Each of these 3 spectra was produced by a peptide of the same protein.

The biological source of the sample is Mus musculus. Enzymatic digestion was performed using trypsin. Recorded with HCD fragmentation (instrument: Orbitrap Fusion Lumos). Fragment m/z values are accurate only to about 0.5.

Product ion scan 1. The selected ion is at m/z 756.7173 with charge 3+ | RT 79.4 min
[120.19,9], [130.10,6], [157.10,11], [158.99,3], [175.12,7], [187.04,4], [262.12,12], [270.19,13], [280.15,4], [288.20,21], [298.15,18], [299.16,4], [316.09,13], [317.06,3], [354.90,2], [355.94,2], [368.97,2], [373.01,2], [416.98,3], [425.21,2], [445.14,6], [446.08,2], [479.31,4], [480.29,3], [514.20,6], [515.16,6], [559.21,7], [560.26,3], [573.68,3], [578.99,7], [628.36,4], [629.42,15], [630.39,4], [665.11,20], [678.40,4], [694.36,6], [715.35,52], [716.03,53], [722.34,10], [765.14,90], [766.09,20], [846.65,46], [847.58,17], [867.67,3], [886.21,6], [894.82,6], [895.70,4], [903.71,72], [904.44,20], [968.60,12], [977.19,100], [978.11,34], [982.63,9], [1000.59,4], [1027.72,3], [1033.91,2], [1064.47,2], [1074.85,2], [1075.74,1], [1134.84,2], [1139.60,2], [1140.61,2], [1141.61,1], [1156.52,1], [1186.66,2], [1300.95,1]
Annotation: y(16) 2+ (977.19) | y(13) 2+ (765.14) | y(15) 2+ (903.71) | y(12) 2+ (715.35) | y(14) 2+ (846.65) | y(2) (288.20) | y(11) 2+ (665.11) | b(2)-H2O (298.15) | y(10) 2+ (629.42) | y(2)-H2O (270.19) | b(2) (316.09) | y(1)-H2O (157.10) | b(5)-H2O (722.34) | imm F (120.19) | y(8)-H2O or b(16)-NH3 2+ (982.63) | y(9) 2+ (578.99) | b(4)-H2O (559.21) | y(1) (175.12) | b(3)-H2O (445.14) | y(5) (628.36) | y(8) (1000.59) | imm W (158.99) | b(3)-H2O isotope (446.08)
Putative peptide: EWFNYVTATRNEELNLLR
Reliability: 99%

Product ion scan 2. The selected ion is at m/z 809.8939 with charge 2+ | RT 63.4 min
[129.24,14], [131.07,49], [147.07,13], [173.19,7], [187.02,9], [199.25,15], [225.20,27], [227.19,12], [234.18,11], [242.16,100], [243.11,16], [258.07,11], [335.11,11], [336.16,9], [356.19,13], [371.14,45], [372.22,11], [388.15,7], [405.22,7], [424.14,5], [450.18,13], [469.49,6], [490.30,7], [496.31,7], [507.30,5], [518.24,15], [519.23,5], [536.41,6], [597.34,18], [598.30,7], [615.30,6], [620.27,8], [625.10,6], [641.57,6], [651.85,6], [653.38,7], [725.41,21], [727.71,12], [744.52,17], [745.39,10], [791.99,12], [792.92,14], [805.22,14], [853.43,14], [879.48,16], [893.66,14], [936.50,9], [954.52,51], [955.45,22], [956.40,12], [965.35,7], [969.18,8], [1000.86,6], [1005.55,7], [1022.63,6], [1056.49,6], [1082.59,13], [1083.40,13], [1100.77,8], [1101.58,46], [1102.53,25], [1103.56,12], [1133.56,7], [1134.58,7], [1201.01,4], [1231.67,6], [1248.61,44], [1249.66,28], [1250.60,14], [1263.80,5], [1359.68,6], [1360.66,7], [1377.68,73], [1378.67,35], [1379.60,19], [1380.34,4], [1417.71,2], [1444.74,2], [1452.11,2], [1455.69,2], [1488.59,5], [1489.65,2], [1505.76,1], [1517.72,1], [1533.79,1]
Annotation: b(2) (242.16) | y(11) (1377.68) | y(8) (954.52) | y(9) (1101.58) | b(3) (371.14) | y(10) (1248.61) | y(11) isotope (1378.67) | y(10) isotope (1249.66) | b(2)-NH3 (225.20) | y(9) isotope (1102.53) | y(8) isotope (955.45) | y(6) (725.41) | y(5) (597.34) | y(12)-H2O 2+ (744.52) | b(4) (518.24) | y(7) (853.43) | y(4) (450.18) | y(1) (147.07) | b(3) isotope (372.22) | y(2) (234.18) | y(3) (335.11) | y(8)-H2O (936.50) | b(8)-NH3 (1005.55) | y(11)-NH3 (1360.66) | a(4) (490.30) | y(5) isotope (598.30) | b(8) (1022.63) | y(11)-H2O (1359.68) | y(10)-NH3 (1231.67) | b(4) isotope (519.23) | a(12) (1444.74) | b(12)-NH3 (1455.69) | y(12) (1505.76)
Putative peptide: LQEFFTQQFDTSK
Reliability: 99%

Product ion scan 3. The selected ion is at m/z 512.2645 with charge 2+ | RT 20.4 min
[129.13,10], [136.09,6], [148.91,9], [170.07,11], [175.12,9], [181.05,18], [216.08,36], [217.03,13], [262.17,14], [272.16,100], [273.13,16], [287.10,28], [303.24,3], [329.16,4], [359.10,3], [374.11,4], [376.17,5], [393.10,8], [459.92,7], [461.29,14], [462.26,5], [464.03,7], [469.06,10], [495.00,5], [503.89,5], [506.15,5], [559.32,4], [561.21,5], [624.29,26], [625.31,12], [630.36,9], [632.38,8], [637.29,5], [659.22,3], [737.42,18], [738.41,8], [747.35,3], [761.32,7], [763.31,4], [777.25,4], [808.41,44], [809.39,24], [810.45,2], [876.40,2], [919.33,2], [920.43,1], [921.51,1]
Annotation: y(7) (808.41) | b(2) (216.08) | b(3) (287.10) | y(5) (624.29) | y(7) isotope (809.39) | y(6) (737.42) | y(4) (461.29) | y(5) isotope (625.31) | y(8) 2+ (469.06) | y(1) (175.12) | y(6) isotope (738.41) | b(6)-H2O (632.38) | imm Y (136.09) | y(4) isotope (462.26) | y(3) (374.11) | y(2) (303.24)
Putative peptide: SQALYSAQR
Reliability: 99%

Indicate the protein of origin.
Bridge-like lipid transfer protein family member 1 (Bltp1, A2AAE1).